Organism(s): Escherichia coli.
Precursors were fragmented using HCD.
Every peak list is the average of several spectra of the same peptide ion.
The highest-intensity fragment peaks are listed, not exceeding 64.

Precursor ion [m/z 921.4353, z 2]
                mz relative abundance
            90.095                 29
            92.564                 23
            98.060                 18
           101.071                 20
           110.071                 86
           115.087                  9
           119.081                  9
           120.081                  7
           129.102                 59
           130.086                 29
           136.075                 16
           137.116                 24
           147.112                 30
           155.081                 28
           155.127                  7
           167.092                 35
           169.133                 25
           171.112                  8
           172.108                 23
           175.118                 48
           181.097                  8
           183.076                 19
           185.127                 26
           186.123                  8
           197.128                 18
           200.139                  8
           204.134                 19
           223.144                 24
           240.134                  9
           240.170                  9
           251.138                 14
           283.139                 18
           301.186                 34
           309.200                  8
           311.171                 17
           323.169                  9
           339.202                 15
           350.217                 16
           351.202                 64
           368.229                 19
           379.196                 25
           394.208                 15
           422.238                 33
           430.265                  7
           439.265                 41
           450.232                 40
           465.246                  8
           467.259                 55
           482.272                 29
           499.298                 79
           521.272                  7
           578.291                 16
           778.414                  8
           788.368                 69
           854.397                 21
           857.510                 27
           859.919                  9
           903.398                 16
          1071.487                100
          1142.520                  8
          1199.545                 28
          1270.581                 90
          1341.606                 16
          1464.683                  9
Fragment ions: 101.07 -> a1, 172.11 -> a2, 175.12 -> y1, 183.08 -> b2-NH3, 240.13 -> internal-APA, 482.27 -> y4-NH3, 499.30 -> y4, 788.37 -> y6, 903.40 -> y7, 1071.49 -> y9, 1142.52 -> y10, 1199.55 -> y11, 1270.58 -> y12, 1341.61 -> y13
Best candidate: QAM[+57.0215]IAAGAPADCE[+57.0215]PQVR, 50%; or [+57.0215]-QAMIAAGAPADCE[+57.0215]PQVR, 45%
The fragments leave the site open.
Protein match: Arginine--tRNA ligase (argS, P11875)
Position in protein: 13-29